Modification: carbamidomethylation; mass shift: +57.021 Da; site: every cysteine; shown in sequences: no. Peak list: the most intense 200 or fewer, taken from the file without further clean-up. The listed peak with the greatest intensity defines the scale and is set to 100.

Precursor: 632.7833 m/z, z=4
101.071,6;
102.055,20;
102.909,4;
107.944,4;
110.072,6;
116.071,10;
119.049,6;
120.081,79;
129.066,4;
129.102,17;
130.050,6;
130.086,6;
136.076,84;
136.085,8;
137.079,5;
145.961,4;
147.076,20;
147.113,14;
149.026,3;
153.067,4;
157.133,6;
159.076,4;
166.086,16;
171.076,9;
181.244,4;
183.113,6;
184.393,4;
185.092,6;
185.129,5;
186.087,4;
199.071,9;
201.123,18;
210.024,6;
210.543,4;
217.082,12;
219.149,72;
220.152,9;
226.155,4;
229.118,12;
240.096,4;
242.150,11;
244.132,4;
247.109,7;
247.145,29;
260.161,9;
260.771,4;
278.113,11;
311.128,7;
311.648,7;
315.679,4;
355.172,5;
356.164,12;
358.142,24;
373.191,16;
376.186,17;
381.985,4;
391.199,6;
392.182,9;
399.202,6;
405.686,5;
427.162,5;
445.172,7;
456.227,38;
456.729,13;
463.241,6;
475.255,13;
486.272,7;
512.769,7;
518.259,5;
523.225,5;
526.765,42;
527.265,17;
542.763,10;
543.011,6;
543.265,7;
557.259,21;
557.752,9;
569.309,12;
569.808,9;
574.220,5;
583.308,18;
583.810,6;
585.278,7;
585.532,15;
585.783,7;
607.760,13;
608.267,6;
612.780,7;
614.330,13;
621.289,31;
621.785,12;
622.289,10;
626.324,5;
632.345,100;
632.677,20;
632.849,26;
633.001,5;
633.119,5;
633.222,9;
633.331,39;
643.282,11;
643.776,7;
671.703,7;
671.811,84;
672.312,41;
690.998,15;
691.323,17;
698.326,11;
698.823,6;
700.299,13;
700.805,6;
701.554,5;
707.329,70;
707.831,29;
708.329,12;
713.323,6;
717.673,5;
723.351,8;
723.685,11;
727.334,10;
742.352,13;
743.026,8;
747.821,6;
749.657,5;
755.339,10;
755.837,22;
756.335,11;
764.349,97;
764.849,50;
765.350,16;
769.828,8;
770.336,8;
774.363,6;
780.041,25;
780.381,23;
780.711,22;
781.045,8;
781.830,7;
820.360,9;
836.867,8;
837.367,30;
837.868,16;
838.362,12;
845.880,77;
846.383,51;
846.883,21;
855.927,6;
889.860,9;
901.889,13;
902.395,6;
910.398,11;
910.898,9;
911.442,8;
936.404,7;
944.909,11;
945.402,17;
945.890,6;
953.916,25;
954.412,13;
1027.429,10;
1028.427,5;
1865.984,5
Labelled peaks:
mz,ion
147.113,y1 +K
463.241,y3 +RC
911.442,y6 +YRE
456.227,y6(2+)
557.259,y8(2+) +SD
621.289,y9(2+) +Q
671.811,y10(2+) +T
707.329,y11(2+) +A
764.349,y12(2+) +N
845.880,y13(2+) +Y
910.398,y14(2+) +E
953.916,y15(2+) +S
1027.429,y16(2+) +M[Oxidation]
247.145,b2 +FV
376.186,b3 +E
475.255,b4 +V
129.102,y1-H2O
130.086,y1-NH3
612.780,y9-NH3(2+)
698.326,y11-H2O(2+)
755.339,y12-H2O(2+)
755.837,y12-NH3(2+)
836.867,y13-H2O(2+)
837.367,y13-NH3(2+)
901.889,y14-NH3(2+)
944.909,y15-H2O(2+)
945.402,y15-NH3(2+)
774.363,b7-CH4SO
820.360,b7-H2O
219.149,a2
186.087,int. NA
199.071,int. SE-H2O
201.123,int. VE-CO
217.082,int. SE
229.118,int. VE
247.109,int. VM[Oxidation]
278.113,int. YN
101.071,imm Q
102.055,imm E
120.081,imm F
136.076,imm Y
137.079,imm Y isotope
220.152,a2 isotope
456.729,y6(2+) isotope
621.785,y9(2+) isotope
622.289,y9(2+) 2nd isotope
672.312,y10(2+) isotope
698.823,y11-H2O(2+) isotope
707.831,y11(2+) isotope
708.329,y11(2+) 2nd isotope
756.335,y12-NH3(2+) isotope
764.849,y12(2+) isotope
765.350,y12(2+) 2nd isotope
837.868,y13-NH3(2+) isotope
838.362,y13-NH3(2+) 2nd isotope
846.383,y13(2+) isotope
846.883,y13(2+) 2nd isotope
902.395,y14-NH3(2+) isotope
910.898,y14(2+) isotope
954.412,y15(2+) isotope
Plausible peptides:
1. FVEVM[Oxidation]SEYNATQSDYRERCK: almost certain, 99%
Molecular formula: C106H162N30O38S2 | Calculated mass: 2527.1108 Da | Error: -2.6 ppm | Matched intensity: 58% | Order not shown by the fragments: F1-V2, S13-D14, Y15-E17, R18-C19

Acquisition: This one is from Homo sapiens. Digestion protease: trypsin. How were the ions fragmented? By HCD.